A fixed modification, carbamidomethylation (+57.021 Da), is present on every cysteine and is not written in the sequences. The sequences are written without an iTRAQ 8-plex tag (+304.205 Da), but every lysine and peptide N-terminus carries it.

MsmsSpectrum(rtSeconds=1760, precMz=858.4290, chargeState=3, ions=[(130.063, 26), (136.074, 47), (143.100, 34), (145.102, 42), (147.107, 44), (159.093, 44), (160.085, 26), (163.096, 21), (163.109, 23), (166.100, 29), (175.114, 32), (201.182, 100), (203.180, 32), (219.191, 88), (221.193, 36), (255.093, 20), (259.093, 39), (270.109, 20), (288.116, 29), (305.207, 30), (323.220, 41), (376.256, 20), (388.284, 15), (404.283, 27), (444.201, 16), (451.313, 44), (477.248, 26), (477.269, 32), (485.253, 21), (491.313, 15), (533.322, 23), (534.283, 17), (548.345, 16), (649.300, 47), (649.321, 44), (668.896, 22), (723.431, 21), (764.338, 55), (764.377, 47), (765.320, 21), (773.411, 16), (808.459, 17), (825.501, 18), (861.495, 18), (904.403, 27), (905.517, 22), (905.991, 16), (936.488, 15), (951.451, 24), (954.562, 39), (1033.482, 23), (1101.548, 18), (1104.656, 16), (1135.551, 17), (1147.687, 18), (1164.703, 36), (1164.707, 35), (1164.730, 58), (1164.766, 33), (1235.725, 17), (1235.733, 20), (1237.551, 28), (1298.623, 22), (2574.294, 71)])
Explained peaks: {"954.562": "y5", "1164.703": "y7 +PI", "1235.733": "y8 +A", "668.896": "y9++ +T", "477.269": "b2 +GD", "534.283": "b3 +G", "649.300": "b4 +D", "764.338": "b5 +N[Deamidated]", "1237.551": "b9", "1147.687": "y7-NH3", "159.093": "imm W"}
Best hit: GDGDN[Deamidated]WTADTAPIEAFKR
P(correct): 90%
Matched intensity: 18%
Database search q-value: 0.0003
Measured neutral mass: 2572.265 Da
Stretches of unproven order: G1-D2, W6-D9, P12-I13, E14-R18

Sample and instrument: The sample was obtained from Arachis hypogaea. Recorded for this sample: run type: fraction series; material: shell; extract: high-pH reversed-phase peptide fraction; itraq channels: mixed treatment conditions. The digesting enzyme was trypsin. Acquisition was done on TripleTOF 5600.